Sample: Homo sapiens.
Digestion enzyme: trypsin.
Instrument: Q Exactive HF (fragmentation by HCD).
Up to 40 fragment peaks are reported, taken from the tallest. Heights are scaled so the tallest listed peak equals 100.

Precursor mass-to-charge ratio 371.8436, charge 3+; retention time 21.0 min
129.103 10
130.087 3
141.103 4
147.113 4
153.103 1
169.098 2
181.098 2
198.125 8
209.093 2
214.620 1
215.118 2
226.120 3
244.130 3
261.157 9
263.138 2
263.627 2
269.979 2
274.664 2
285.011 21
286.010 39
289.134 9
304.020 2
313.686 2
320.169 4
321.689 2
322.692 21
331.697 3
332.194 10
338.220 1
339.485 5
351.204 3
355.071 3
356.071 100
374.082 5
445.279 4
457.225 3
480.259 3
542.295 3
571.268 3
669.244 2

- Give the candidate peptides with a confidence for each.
  KC[+57.0215]S[+79.9663]VNLANK (99%)

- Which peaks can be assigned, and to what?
  129.103 y1-H2O
130.087 y1-NH3
147.113 y1
244.130 y2-NH3
261.157 y2
289.134 b2
332.194 y3
445.279 y4
457.225 b4-H3PO4
542.295 y5-NH3
571.268 b5-H3PO4
669.244 b5

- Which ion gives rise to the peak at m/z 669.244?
  The signal at m/z 669.244 is annotated b5: the first 5 residues (KCSVN), charge 1+.

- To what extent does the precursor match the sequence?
  Theoretical m/z 371.8423; mass error +3.6 ppm.